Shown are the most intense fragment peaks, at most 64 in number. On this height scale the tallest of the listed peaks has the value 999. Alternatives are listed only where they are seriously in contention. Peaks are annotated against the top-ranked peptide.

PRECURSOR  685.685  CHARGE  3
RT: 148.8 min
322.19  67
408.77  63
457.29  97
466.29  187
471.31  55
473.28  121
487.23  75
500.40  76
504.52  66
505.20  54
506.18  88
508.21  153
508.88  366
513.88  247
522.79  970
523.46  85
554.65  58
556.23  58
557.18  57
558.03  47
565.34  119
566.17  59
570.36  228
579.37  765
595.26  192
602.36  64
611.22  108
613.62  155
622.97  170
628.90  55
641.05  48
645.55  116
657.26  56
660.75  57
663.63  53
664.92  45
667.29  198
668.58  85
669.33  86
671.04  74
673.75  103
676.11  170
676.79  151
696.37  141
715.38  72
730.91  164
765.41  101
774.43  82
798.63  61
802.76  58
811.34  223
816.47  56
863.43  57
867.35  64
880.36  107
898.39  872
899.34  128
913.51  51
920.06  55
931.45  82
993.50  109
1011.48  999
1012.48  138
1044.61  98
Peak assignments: y2 +FR (322.19), y4 +GE (508.21), y5 +S (595.26), y6 +T (696.37), y7 +D (811.34), y8 +S (898.39), y9 +I (1011.48), y9^2 (506.18), y13^2 (863.43), y14^2 +L (920.06), b5 (816.47), b5^2 (408.77), b6 +D (931.45), b6^2 (466.29), b7 +I (1044.61), b7^2 (522.79), b8^2 +I (579.37), b9^2 +S (622.97), b11^2 +DT (730.91), b12^2 +S (774.43), b14^2 +GE (867.35), y8-18 (880.36), y9-18 (993.50), b6-18 (913.51), b12-18^2 (765.41), y8 isotope (899.34), y9 isotope (1012.48)
Proposed peptides:
  TDLEK[+229.1629]DIISDTSGEFR	secure
Chemical formula: C85[13C]4H144N21[15N]O33; Calculated mass: 2054.0371 Da; Cleavages seen: 11 of 15; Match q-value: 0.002; Protein: Annexin A2 (Anxa2, Q07936); Position in protein: 153-168; Organism: Rattus norvegicus; Measured neutral mass: 2054.033 Da

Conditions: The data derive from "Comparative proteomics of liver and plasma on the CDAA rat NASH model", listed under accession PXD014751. Origin (species): Rattus norvegicus. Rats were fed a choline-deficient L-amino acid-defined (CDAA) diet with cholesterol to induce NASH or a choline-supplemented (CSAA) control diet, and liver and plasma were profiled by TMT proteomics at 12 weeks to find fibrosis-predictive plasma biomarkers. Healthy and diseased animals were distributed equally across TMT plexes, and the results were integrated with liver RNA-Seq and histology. Sample details: strain: Han Wistar (RjHan:WI); time: 12 weeks on diet; diet: CDAA and CSAA animals mixed in one TMT plex. Digestion: trypsin. Acquisition: CID on Orbitrap Fusion Lumos. The fragment scans are low resolution (about ±0.5 m/z).